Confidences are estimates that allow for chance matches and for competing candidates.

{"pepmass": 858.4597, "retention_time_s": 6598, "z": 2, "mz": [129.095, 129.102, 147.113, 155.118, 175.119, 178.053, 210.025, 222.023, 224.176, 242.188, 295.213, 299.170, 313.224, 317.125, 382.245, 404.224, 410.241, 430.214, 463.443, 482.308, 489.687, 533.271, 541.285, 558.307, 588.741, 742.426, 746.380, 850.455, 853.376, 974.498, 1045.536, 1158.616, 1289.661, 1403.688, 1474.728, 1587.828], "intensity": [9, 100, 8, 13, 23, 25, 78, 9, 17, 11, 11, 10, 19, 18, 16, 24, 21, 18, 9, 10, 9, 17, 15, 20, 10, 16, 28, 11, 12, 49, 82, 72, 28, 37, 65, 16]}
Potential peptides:
1. KLANMLADLNVETQR (almost certain, 99%)
PTMs: none; Formula: C72H126N22O24S; Precursor error: +0.7 ppm; Share of listed intensity explained: 64%; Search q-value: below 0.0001; Source protein: Kinteoplast poly(A) polymerase complex 1 subunit (LtaPh_3228700, A0A640KPE5); Position in protein: 230-244; Taxon: Leishmania tarentolae; Neutral mass: 1714.905 Da; Residues the ladder does not order: D8-L9, N10-V11, T13-Q14
Identified fragments: 175.119 -> y1, 224.176 -> b2-H2O, 242.188 -> b2, 295.213 -> b3-H2O, 299.170 -> int LAN, 313.224 -> b3, 404.224 -> y3, 410.241 -> b4-NH3, 430.214 -> int LANM, 533.271 -> y4, 541.285 -> b5-NH3, 558.307 -> b5, 742.426 -> b7, 746.380 -> y6, 974.498 -> y8, 1045.536 -> y9, 1158.616 -> y10, 1289.661 -> y11, 1403.688 -> y12, 1474.728 -> y13, 1587.828 -> y14

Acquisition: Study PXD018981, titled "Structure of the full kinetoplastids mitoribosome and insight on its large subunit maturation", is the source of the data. Species listed for the study: Leishmania tarentolae and Trypanosoma cruzi cruzi. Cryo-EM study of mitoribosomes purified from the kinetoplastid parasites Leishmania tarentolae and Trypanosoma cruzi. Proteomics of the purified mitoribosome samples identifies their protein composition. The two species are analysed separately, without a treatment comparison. enzyme=trypsin. Instrument used: Q Exactive. Fragmentation used: HCD.